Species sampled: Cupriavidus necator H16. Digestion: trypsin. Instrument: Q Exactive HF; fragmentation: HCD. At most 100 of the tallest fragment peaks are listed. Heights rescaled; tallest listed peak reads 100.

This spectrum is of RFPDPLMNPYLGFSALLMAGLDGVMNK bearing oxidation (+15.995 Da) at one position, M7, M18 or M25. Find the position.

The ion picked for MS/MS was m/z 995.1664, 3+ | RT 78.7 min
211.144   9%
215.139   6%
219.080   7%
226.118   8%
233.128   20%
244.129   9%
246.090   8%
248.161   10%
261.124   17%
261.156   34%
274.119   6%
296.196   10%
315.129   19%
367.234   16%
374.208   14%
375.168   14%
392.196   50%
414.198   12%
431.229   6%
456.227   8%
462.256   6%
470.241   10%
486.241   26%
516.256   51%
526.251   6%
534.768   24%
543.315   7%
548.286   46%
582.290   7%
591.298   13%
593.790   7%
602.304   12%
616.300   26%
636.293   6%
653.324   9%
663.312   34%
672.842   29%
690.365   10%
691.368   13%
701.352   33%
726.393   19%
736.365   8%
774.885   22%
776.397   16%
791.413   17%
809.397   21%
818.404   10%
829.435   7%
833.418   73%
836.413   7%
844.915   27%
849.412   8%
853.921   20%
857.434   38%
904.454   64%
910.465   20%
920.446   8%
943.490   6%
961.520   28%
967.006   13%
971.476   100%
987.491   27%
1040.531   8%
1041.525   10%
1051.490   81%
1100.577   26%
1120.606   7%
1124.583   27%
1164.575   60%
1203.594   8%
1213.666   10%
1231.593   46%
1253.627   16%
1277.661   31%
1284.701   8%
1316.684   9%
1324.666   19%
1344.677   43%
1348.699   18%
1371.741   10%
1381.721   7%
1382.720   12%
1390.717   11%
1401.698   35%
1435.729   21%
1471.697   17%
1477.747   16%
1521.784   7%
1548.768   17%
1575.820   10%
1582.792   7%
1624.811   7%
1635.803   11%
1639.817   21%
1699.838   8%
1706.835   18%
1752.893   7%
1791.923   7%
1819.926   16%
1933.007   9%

Site assignment: M18 (RFPDPLMNPYLGFSALLM(+15.99)AGLDGVMNK). Fits M18, not M25: y3 at 392.196, y8 at 833.418 and y9 at 904.454. It is M18, and not M7, that fits b8 at 971.476, y10 at 1051.490 and y11 at 1164.575.

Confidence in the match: confident
Ion assignments: 971.476 [b8]; 1051.490 [y10]; 833.418 [y8]; 904.454 [y9]; 1164.575 [y11]; 516.256 [b4]; 392.196 [y3]; 1231.593 [b10]; 548.286 [y5]; 1344.677 [b11]; 857.434 [b7]; 1401.698 [b12]; 663.312 [y6]; 261.156 [y2]; 701.352 [b12²⁺]; 1277.661 [y12]; 672.842 [b11²⁺]; 987.491 [y10-CH4SO]; 844.915 [b15-H2O²⁺]; 616.300 [b10²⁺]; 486.241 [b8²⁺]; 1100.577 [y11-CH4SO]; 534.768 [b9²⁺]; 774.885 [b13²⁺]; 1639.817 [y16]; 809.397 [b14-H2O²⁺]; 1435.729 [y14]; 853.921 [b15²⁺]; 233.128 [PY-CO internal]; 910.465 [b16²⁺]; 726.393 [b6]; 1706.835 [b15]; 1348.699 [y13]; 1548.768 [b13]; 261.124 [PY internal]; 776.397 [y7]; 1819.926 [b16]; 374.208 [PYL internal]; 375.168 [y3-NH3]; 967.006 [b17²⁺]; 1635.803 [b14]; 1213.666 [y12-CH4SO]; 818.404 [b14²⁺]; 1575.820 [y16-CH4SO]; 211.144 [PL internal]; 1933.007 [b17]; 244.129 [y2-NH3]; 1316.684 [a11]; 1284.701 [y13-CH4SO]; 246.090 [MN internal]; 1040.531 [b18²⁺]; 456.227 [PLMN internal]; 1203.594 [a10]; 829.435 [a7]; 1582.792 [y15]; 219.080 [M(+15.99)A internal]; 1752.893 [y17]; 1791.923 [a16]; 526.251 [y10²⁺]; 431.229 [PYLG internal]